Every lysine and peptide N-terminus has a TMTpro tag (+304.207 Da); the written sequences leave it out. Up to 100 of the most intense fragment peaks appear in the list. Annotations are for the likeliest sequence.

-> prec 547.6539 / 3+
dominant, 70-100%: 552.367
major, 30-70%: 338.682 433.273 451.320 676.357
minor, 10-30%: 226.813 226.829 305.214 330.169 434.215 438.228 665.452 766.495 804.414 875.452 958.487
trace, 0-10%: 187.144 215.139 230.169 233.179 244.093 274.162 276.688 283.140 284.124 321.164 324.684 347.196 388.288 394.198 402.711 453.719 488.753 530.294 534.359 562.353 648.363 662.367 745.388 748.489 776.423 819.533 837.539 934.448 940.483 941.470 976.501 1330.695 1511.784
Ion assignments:
187.144	internal-TL-28
215.139	internal-TL
244.093	internal-NE
276.688	y2(2+)
305.214	whole tag
433.273	b1
451.320	y1
530.294	b2-17
534.359	y2-18
552.367	y2
648.363	a3
665.452	y3
676.357	b3
748.489	y4-18
766.495	y4
776.423	a4
804.414	b4
819.533	y5-18
837.539	y5
875.452	b5
958.487	b6-18
976.501	b6
Rank 1: QNEQATLTK (almost certain)
Calculated mass: 1639.9390 Da
Observed mass: 1639.940 Da

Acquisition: The protein sample was treated with trypsin for digestion. Spectrometer: Orbitrap Fusion Lumos.